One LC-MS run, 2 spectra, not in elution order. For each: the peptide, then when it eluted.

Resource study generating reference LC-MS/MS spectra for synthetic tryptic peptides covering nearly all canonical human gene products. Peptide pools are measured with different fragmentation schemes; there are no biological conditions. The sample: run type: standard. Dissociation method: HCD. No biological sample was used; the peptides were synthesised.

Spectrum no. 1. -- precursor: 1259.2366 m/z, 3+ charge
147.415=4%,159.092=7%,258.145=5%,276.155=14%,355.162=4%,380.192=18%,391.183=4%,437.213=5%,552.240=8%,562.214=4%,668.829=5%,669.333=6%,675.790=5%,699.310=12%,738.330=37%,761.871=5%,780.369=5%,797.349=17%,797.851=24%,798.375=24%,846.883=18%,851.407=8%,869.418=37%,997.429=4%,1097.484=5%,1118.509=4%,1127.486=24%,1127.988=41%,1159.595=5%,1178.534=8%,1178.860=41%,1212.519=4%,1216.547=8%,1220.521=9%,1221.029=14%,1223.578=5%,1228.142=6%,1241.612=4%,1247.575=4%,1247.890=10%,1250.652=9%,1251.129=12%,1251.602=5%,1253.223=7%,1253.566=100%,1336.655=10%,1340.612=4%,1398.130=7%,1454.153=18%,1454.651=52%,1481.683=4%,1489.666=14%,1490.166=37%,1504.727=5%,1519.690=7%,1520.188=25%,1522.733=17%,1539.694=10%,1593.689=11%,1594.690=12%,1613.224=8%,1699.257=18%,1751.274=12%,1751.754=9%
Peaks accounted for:
y2 +EK	276.155
y3 +D	391.183
y6 +PSY	738.330
y9 +DLM	1097.484
y10 +D	1212.519
y13 +PFH	1593.689
y13²⁺	797.349
y14²⁺ +V	846.883
y17²⁺ +GED	997.429
y19²⁺ +PY	1127.486
y20²⁺ +W	1220.521
y25²⁺	1489.666
b3 +ELH	380.192
b4 +G	437.213
b5 +D	552.240
b6 +F	699.310
b7 +V	798.375
b8 +A	869.418
b11 +PEQ	1223.578
b12 +L	1336.655
b12²⁺	668.829
b13 +W	1522.733
b13²⁺	761.871
b25²⁺	1454.153
b26²⁺ +M	1519.690
y2-H2O	258.145
b7-H2O	780.369
b8-H2O	851.407
b13-H2O	1504.727
prec-H2O³⁺	1253.223
prec-NH3³⁺	1253.566
internal PEQ	355.162
internal PYGED	562.214
imm. W	159.092
b12²⁺ isotope	669.333
y13²⁺ isotope	797.851
y19²⁺ isotope	1127.988
y20²⁺ isotope	1221.029
b25²⁺ isotope	1454.651
y25²⁺ isotope	1490.166
b26²⁺ isotope	1520.188
y13 isotope	1594.690
Assignment: ELHGDFVAPEQLWPYGEDVPFHDDLMPSYDEK (prob. 0.99)
Recorded at 50.2 min

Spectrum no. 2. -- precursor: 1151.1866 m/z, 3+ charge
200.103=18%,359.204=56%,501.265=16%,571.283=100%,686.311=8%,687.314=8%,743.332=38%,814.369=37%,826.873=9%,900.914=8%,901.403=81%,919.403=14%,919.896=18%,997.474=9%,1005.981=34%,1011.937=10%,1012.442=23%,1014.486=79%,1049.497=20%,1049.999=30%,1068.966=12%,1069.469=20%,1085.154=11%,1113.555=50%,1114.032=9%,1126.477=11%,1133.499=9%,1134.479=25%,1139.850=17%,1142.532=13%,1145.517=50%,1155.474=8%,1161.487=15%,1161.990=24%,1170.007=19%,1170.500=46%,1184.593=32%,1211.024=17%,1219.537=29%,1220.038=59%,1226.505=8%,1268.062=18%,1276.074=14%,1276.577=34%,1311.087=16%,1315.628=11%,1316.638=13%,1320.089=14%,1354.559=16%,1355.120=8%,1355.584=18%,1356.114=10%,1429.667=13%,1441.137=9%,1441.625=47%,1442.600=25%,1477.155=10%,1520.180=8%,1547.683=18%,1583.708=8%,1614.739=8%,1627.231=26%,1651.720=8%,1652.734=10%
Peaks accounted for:
y3 +PSR	359.204
y5 +PD	571.283
y6 +D	686.311
y7 +G	743.332
y8 +A	814.369
y9 +S	901.403
y10 +L	1014.486
y11 +V	1113.555
y12 +A	1184.593
y13 +M	1315.628
y14 +N	1429.667
y16 +GQ	1614.739
y18²⁺ +GE	900.914
y20²⁺ +PL	1005.981
y21²⁺ +S	1049.497
y31²⁺	1547.683
b2 +AQ	200.103
b12	1155.474
b13 +A	1226.505
b14 +Q	1354.559
b17 +SPL	1651.720
b19²⁺ +GE	919.403
b21²⁺ +GQ	1011.937
b22²⁺ +N	1068.966
b23²⁺ +M	1134.479
b24²⁺ +A	1170.007
b25²⁺ +V	1219.537
b26²⁺ +L	1276.074
b28²⁺ +SA	1355.120
b30²⁺ +GD	1441.137
b24-NH3²⁺	1161.487
b25-NH3²⁺	1211.024
b27-NH3²⁺	1311.087
prec-NH3³⁺	1145.517
b19²⁺ isotope	919.896
b21²⁺ isotope	1012.442
y21²⁺ isotope	1049.999
b22²⁺ isotope	1069.469
b24-NH3²⁺ isotope	1161.990
b24²⁺ isotope	1170.500
b25²⁺ isotope	1220.038
b26²⁺ isotope	1276.577
y13 isotope	1316.638
b17 isotope	1652.734
Assignment: AQSAGSDQESHGAQSPLGEGQNMAVLSAGDPDPSR (prob. 0.99)
Recorded at 33.7 min